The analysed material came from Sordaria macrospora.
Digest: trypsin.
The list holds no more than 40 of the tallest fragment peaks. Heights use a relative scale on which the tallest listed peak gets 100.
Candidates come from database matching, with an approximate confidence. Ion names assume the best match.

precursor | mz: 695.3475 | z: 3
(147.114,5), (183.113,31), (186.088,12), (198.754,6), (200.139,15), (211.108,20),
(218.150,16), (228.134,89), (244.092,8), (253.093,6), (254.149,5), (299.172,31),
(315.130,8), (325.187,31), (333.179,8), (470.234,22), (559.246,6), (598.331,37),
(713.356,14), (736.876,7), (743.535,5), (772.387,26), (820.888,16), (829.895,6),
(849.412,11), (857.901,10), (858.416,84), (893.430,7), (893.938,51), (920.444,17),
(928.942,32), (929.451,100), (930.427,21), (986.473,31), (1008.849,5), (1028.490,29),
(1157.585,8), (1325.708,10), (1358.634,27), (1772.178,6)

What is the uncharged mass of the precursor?
The m/z less the proton mass (1.00728), all multiplied by 3, is 2083.021 Da.

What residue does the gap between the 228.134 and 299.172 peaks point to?
The distance between the peaks is 71.038, which fits the residue mass of alanine (A), 71.037.

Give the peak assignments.
| m/z | ion |
|---|---|
| 147.114 | y1+ |
| 186.088 | NA internal |
| 200.139 | a2+ |
| 211.108 | b2-NH3+ |
| 218.150 | y2+ |
| 228.134 | b2+ |
| 244.092 | AGD internal |
| 253.093 | HD internal |
| 299.172 | b3+ |
| 315.130 | AAGD internal |
| 333.179 | y3+ |
| 470.234 | y4+ |
| 598.331 | y5+ |
| 713.356 | y6+ |
| 820.888 | y15-NH3++ |
| 849.412 | y16-NH3++ |
| 857.901 | y16++ |
| 893.430 | y17++ |
| 920.444 | y18-NH3++ |
| 928.942 | y18++ |
| 929.451 | y8+ |
| 1028.490 | y9+ |
| 1358.634 | y12+ |

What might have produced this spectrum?
LNAAGDAISDKVSEN(deam)KHDAK 98%

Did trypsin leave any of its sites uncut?
2 altogether: after K11 and K16.